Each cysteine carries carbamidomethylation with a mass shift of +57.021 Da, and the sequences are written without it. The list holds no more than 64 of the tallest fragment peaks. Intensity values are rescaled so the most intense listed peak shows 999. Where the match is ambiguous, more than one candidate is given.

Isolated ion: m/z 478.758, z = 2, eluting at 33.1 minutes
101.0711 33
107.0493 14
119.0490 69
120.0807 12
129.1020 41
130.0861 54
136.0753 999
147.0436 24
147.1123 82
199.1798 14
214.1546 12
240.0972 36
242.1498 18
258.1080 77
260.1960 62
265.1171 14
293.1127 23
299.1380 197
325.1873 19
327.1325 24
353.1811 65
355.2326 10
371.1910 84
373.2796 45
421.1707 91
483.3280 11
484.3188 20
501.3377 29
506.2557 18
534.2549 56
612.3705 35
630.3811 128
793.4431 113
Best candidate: YYEQLIK
ID confidence: 0.99
Modifications: none | Formula: C46H69N9O13 | Monoisotopic mass: 955.5015 Da | Matched intensity: 93% | Bond coverage: 6 of 6 | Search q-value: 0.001 | Precursor neutral mass: 955.501 Da
Ions assigned:
immonium Q: 101.0711
y1-H2O: 129.1020
y1-NH3: 130.0861
immonium Y: 136.0753
y1: 147.1123
internal-QL-CO: 214.1546
internal-EQ-H2O: 240.0972
internal-QL: 242.1498
internal-EQ: 258.1080
y2: 260.1960
internal-YE-CO: 265.1171
internal-YE: 293.1127
a2: 299.1380
b2: 327.1325
internal-EQL-H2O: 353.1811
internal-QLI: 355.2326
internal-EQL: 371.1910
y3: 373.2796
internal-YEQ: 421.1707
y4-H2O: 483.3280
y4: 501.3377
internal-YEQL: 534.2549
y5-H2O: 612.3705
y5: 630.3811
y6: 793.4431

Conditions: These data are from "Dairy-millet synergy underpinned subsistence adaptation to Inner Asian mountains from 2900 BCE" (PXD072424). Proteins were proteolysed with trypsin. The instrument was Q Exactive HF.